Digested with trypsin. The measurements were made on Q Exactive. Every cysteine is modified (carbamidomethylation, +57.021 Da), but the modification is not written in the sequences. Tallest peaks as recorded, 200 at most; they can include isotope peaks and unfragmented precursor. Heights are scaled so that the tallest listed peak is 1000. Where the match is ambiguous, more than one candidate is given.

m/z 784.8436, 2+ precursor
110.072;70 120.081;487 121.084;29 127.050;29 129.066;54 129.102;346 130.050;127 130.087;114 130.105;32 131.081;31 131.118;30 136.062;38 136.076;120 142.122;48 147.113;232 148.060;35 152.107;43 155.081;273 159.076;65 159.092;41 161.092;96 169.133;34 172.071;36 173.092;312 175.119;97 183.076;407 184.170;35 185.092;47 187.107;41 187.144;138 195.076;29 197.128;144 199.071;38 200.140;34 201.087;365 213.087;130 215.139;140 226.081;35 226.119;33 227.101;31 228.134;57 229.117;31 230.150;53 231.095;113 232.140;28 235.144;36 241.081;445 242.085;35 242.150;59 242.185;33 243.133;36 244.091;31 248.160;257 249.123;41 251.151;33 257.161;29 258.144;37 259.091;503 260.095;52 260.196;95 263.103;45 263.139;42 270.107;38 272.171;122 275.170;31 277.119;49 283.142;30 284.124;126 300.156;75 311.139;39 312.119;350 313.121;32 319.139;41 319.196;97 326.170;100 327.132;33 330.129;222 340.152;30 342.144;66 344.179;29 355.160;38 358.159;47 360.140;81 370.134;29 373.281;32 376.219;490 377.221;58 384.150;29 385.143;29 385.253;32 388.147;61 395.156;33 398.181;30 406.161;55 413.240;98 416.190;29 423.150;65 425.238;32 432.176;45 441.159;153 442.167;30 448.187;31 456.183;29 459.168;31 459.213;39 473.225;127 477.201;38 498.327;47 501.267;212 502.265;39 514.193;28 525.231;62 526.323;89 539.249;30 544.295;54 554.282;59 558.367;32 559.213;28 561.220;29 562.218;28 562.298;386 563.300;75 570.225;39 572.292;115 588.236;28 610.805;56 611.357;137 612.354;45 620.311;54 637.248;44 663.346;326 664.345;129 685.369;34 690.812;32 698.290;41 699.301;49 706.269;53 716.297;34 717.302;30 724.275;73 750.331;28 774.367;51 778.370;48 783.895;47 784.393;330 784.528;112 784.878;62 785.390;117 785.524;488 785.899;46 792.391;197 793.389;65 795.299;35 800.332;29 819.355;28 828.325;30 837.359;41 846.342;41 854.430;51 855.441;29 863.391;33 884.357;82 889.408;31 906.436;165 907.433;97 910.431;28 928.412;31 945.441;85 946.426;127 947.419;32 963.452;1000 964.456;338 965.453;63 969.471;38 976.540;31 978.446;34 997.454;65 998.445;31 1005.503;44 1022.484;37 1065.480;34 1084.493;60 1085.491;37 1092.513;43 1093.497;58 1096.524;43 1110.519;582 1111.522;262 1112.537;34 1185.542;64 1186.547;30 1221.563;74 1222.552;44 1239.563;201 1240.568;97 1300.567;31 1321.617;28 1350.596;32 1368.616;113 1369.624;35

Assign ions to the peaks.
Imm-F (120.081) | Imm-F+i (121.084) | int GA (129.066) | y1-18 (129.102) | y1-17 (130.087) | y1-18+i (130.105) | y1 (147.113) | Imm-W (159.092) | int GN (172.071) | a2 (173.092) | b2-18 (183.076) | b2 (201.087) | int ET-18 (213.087) | int NE-18 (226.081) | y2-18 (230.150) | int ET (231.095) | int EE-18 (241.081) | int EE-18+i (242.085) | int NE (244.091) | y2 (248.160) | int EF-28 (249.123) | int EE (259.091) | int EE+i (260.095) | int EF (277.119) | b3-18 (312.119) | b3-18+i (313.121) | int FGN (319.139) | y3 (319.196) | b3 (330.129) | y4 (376.219) | y4+i (377.221) | int EEF-18 (388.147) | int EEF (406.161) | int TWGA (416.190) | b4-18 (441.159) | b4 (459.168) | y9-18^2 (473.225) | int AEEF (477.201) | y5 (562.298) | y5+i (563.300) | y6 (663.346) | y6+i (664.345) | y7 (792.391) | y7+i (793.389) | y8-17 (889.408) | y8 (906.436) | y8+i (907.433) | y9-18 (945.441) | y9-17 (946.426) | y9 (963.452) | y9+i (964.456) | y9+2i (965.453) | y10-18 (1092.513) | y10-17 (1093.497) | y10 (1110.519) | y10+i (1111.522) | y11-18 (1221.563) | y11 (1239.563) | y11+i (1240.568) | y12-18 (1350.596) | y12 (1368.616) | y12+i (1369.624)

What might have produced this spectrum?
EAEEFGNETWGATK
Estimated confidence: 0.99
Next best: none
Another precursor seems to contribute: LTEEVIKYDDDSAA [z=2] - y2 (161.092) | b2 (215.139) | b3 (344.179) | b5 (572.292) | y8 (884.357) | b8 (976.540) | b11 (1321.617)